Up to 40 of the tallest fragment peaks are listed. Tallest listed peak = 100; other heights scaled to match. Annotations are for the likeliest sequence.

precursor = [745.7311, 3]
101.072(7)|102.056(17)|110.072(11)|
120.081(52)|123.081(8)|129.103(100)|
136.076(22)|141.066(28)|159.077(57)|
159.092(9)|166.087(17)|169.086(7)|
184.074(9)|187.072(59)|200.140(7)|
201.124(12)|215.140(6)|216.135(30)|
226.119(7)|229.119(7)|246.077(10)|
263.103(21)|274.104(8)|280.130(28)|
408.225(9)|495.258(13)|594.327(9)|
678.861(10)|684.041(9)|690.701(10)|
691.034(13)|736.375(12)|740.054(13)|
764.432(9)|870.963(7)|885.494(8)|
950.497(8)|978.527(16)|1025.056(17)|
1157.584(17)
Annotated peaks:
m/z 102.056: immonium E
m/z 120.081: immonium F
m/z 159.077: a2
m/z 166.087: y1
m/z 187.072: b2
m/z 200.140: int AK
m/z 201.124: int SI
m/z 216.135: int SK
m/z 263.103: y2-NH3
m/z 274.104: b3
m/z 280.130: y2
m/z 408.225: y3
m/z 495.258: y4
m/z 594.327: y5
m/z 678.861: b13++
m/z 736.375: b14++
m/z 740.054: parent-NH3+++
m/z 764.432: y7
m/z 870.963: b17++
m/z 950.497: y9
m/z 978.527: b19++
m/z 1025.056: y19++
m/z 1157.584: b11
Suggested sequence: GESDDSILRLAKADGIVSKNF
Match probability: 0.99
PTMs: none | Elemental formula: C96H159N27O34 | Precursor mass error: +7.7 ppm | Matched intensity: 62% | Backbone bonds with an ion: 11 of 20 | Source protein: Small ribosomal subunit protein eS21 (Rps21, Q9CQR2) | Position in protein: 63-83 | Taxon: Mus musculus | Neutral mass: 2234.171 Da | Stretches of unproven order: G1-E2, D4-A11, G15-I16

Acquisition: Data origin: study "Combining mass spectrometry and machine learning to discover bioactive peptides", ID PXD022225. Source species: Mus musculus. Heat-stabilized tissue extracted with 0.5% acetic acid or 6 M urea, 10 kDa MWCO filtration, C8 StageTips, no reduction/alkylation; nano-LC C18 160 min gradient on Q Exactive/QE HF, top6 HCD DDA. Sample conditions: material: brain; strain: C57BL/KS; genotype: Lepr db/+; health: lean control; time: age 15 weeks. These are peptides measured without any protease digest. The experiment used HCD for fragmentation.